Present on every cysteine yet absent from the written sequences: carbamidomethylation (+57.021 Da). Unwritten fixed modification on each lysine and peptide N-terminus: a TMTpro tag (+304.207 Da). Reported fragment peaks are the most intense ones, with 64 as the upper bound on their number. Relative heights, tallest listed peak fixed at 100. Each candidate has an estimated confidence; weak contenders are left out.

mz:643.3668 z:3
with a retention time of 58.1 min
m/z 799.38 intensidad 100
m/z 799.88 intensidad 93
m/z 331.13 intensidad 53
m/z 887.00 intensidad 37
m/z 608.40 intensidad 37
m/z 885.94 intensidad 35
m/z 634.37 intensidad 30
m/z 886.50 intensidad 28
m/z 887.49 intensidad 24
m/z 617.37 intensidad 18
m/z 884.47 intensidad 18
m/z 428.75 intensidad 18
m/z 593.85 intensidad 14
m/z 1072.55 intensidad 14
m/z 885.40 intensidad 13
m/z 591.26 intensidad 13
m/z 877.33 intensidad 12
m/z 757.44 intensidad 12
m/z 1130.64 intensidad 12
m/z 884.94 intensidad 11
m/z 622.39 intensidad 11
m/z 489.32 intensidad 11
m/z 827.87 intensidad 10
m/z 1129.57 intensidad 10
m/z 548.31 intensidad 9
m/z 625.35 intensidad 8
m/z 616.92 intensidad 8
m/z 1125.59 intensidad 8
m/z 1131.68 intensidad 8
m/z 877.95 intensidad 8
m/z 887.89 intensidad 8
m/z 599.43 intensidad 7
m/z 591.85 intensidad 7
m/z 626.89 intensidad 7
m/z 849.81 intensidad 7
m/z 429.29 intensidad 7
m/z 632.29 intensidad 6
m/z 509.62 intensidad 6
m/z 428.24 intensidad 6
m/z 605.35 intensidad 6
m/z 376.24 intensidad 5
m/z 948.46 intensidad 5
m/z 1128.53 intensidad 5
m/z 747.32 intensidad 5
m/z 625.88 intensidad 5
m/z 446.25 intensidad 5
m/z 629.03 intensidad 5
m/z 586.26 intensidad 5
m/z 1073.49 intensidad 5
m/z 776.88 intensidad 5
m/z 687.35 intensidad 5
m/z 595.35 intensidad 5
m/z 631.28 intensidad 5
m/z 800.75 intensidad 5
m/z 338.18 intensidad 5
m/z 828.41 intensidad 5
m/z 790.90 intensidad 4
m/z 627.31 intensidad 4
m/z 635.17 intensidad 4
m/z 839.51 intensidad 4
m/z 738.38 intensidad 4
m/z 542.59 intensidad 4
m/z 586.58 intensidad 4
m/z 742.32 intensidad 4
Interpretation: ALPNRPVEISTDGVR
Probability: 99%
Other candidates: n/a
Elemental formula: C77[13C]7H143N23[15N]2O26
Mass error: -1.3 ppm
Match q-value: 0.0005
Residues the ladder does not order: N4-R5, P6-E8, S10-T11
Marked peaks:
y(3) 331.13
y(4) 446.25
y(6) 634.37
y(7) 747.32
y(10) 1072.55
y(14)(2+) 776.88
b(1) 376.24
b(2) 489.32
b(3) 586.26
b(5)(2+) 428.75
b(8)(2+) 591.26
b(12)(2+) 799.38
b(13)(2+) 827.87
b(14)(2+) 877.33
y(4)-H2O 428.24
y(6)-NH3 617.37
b(5)-NH3 839.51
y(6)+i 635.17
y(10)+i 1073.49

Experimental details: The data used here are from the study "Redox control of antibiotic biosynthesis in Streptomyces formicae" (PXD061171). Sample organism: Streptomyces formicae. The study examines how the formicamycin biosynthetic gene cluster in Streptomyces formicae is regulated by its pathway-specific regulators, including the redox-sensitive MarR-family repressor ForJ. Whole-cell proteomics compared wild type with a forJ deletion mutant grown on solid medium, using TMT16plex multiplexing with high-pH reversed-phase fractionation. Sample details: material: whole-cell biomass; medium: SFM agar; time: 5 days growth. Proteolytic enzyme: trypsin. Acquisition details: instrument Orbitrap Eclipse, fragmentation CID. Fragment m/z values are accurate only to about 0.5.